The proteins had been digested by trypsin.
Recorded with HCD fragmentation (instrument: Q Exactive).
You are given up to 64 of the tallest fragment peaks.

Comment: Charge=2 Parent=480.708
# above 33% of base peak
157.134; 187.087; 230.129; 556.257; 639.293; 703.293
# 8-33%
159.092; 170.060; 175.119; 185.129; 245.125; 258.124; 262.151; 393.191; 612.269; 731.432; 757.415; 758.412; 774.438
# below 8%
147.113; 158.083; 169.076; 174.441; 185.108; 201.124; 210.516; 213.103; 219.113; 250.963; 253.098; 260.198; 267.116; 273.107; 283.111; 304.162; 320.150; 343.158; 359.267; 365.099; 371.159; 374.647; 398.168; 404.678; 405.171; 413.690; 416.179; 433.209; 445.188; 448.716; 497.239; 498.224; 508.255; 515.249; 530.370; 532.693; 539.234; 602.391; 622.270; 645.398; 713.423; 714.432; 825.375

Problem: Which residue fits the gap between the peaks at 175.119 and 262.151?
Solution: The peaks are 87.032 apart, matching serine (S) with residue mass 87.032.

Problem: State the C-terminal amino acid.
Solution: Residue: arginine (R).

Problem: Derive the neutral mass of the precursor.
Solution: Computed: 959.401 Da. Method: (m/z − 1.00728) × 2.

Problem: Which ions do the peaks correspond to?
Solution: 175.119 y1, 262.151 y2, 393.191 y3, 556.257 y4, 703.293 y5, 445.188 y6^2+, 258.124 b2, 245.125 y2-NH3, 539.234 y4-NH3, 639.293 y5-CH4SO, 825.375 y6-CH4SO, 230.129 a2, 159.092 Imm-W

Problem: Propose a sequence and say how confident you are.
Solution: AWM[Oxidation]YMSR (firm)

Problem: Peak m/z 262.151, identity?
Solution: m/z 262.151 corresponds to y2, i.e. the last 2 residues (SR), charge 1+.

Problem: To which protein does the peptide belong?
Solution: Methyl-coenzyme M reductase subunit gamma (MMALV_03990, M9SFZ4, Methanomethylophilus alvi), residues 106 to 112.